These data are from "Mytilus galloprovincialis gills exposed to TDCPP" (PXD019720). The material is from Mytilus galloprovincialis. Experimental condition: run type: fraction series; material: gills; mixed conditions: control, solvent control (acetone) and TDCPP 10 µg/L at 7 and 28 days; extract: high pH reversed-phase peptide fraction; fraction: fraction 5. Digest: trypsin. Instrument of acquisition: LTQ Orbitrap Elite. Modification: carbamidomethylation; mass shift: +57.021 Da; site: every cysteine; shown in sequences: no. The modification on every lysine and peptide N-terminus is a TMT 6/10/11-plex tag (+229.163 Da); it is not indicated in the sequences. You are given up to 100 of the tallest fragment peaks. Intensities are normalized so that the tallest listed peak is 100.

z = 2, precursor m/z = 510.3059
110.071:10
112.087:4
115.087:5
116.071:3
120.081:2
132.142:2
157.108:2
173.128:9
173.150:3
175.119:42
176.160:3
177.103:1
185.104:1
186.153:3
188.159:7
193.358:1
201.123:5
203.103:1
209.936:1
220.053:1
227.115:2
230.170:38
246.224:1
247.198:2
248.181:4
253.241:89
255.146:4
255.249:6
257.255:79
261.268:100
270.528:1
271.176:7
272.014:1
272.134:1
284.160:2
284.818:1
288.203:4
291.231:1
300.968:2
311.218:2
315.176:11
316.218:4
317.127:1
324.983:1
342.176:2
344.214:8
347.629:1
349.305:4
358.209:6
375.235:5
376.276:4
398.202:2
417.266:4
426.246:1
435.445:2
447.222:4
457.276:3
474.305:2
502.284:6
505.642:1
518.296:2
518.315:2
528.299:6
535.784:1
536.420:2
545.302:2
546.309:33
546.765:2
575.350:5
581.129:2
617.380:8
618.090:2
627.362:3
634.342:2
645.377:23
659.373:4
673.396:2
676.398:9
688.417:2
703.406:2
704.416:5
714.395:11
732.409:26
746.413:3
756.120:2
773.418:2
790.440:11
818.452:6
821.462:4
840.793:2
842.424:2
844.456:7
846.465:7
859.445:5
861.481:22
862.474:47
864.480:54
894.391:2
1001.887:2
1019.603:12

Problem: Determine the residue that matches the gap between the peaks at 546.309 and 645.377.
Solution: Subtraction gives 99.068, which matches the residue mass of valine (V) (99.068).

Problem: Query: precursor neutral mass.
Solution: Take the m/z, subtract 1.00728, multiply what remains by 2, and you get 1018.597 Da.

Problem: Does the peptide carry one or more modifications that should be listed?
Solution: The answer is no.

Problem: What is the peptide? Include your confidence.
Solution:
* NTTVSLR 0.99

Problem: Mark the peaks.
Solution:
175.119 y1
288.203 y2
375.235 y3
474.305 y4
575.350 y5
676.398 y6
344.214 b1
546.309 b3
645.377 b4
732.409 b5
157.108 y1-H2O
271.176 y2-NH3
358.209 y3-NH3
457.276 y4-NH3
659.373 y6-NH3
528.299 b3-H2O
627.362 b4-H2O
714.395 b5-H2O
316.218 a1
417.266 a2
518.315 a3
617.380 a4
704.416 a5
1019.603 precursor
112.087 immonium R-NH3
230.170 intact tag

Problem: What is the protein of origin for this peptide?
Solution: Ribosomal protein L15 (MGAL_10B017926, A0A8B6GIJ9), residues 201 to 207.